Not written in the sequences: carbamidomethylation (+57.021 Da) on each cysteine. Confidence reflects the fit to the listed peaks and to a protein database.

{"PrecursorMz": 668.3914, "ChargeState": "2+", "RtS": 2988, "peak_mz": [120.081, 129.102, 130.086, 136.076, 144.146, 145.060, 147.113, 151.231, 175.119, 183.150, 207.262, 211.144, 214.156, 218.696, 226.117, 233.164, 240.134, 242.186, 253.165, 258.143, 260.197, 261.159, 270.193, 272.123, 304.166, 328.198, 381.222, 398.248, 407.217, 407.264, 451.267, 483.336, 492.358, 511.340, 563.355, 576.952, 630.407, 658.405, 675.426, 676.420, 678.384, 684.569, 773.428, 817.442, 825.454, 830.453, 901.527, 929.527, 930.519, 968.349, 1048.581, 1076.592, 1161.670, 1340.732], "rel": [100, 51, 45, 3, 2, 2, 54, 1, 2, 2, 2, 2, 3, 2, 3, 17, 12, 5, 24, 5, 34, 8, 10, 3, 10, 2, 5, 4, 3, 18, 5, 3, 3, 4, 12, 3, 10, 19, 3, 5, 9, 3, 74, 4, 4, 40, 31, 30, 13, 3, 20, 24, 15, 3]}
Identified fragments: y1 147.113, y2 260.197, y3 407.264, y5 563.355, y6 678.384, y7 825.454, b2 270.193, b3 398.248, b4 511.340, b5 658.405, b6 773.428, b7 830.453, b8 929.527, b9 1076.592, y1-H2O 129.102, y1-NH3 130.086, y2-H2O 242.186, b2-NH3 253.165, b3-NH3 381.222, b7-NH3^2+ 407.217, a5 630.407, a8 901.527, internal IF-CO 233.164, internal IF 261.159, internal N(deam)GV 272.123, internal GVF 304.166, imm. F 120.081
Best hit: LRQIFN(deam)GVFLK
ID confidence: 0.99
PTMs: deamidation on N6; Elemental formula: C64H102N16O15; Calculated mass: 1334.7711 Da; Precursor mass error: -2.1 ppm; Intensity explained: 84%; Observed mass: 1334.768 Da; Order not fixed by the main ion series: L1-R2

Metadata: Sample species: Arabidopsis thaliana. The sample: material: seedlings, 3 days old; strain: Col-0; genotype: pACTIN2::FLAG-eL18y transgenic; extract: anti-FLAG immunoprecipitate; method: in-gel digest, nanoLC-MS/MS Q Exactive. Digestion enzyme: trypsin. Fragmented using HCD.